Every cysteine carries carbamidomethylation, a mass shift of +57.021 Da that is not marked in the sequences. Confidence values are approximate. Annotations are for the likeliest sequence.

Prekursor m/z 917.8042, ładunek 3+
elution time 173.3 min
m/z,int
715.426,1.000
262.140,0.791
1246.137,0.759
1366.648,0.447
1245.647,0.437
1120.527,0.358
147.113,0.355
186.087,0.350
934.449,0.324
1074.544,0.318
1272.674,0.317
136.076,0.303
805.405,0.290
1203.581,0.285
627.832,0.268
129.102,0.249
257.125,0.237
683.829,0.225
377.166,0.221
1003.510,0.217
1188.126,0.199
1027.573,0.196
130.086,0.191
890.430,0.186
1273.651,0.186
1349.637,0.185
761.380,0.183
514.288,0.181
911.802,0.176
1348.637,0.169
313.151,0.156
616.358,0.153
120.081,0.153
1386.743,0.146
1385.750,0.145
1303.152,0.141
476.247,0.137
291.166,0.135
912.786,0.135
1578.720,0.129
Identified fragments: 120.081 (imm. F), 129.102 (y1-18), 130.086 (y1-17), 136.076 (imm. Y), 147.113 (y1), 262.140 (y2), 313.151 (int(PSGA)), 377.166 (y3), 514.288 (b11^2), 616.358 (b6), 627.832 (b14-18^2), 683.829 (y11^2), 715.426 (b7), 761.380 (y6), 890.430 (y7), 911.802 (precursor-18^3), 1003.510 (y8), 1027.573 (b11), 1074.544 (y9), 1188.126 (b23^2), 1203.581 (y10), 1245.647 (b24^2), 1272.674 (b14), 1303.152 (b25^2), 1348.637 (y11-18), 1349.637 (y11-17), 1366.648 (y11), 1385.750 (b15), 1386.743 (b15 isotope)
Interpretation: GLFRAAVPSGASTGIYEALELRDN[Deamidated]DK, near certain
Monoisotopic mass: 2750.3875 Da
Precursor mass error: +1.2 ppm
Backbone bonds with an ion: 13 of 25
Species: Homo sapiens
Order not fixed by the main ion series: G1-A6, P8-A11, S12-G14, L21-D23
Likely co-fragmented peptide: NAATEDLWESLENASGK, 2+, precursor 917.93. Ions: 186.087 (b2), 257.125 (b3), 291.166 (y3), 476.247 (y5), 805.405 (y8), 934.449 (y9), 1120.527 (y10), 1578.720 (y14)

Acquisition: Organism(s): Homo sapiens. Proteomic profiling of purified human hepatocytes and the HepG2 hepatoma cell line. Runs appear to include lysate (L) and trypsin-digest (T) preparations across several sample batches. Experimental condition: method: Q Exactive, LC-MS/MS. Digestion: trypsin. These are HCD spectra.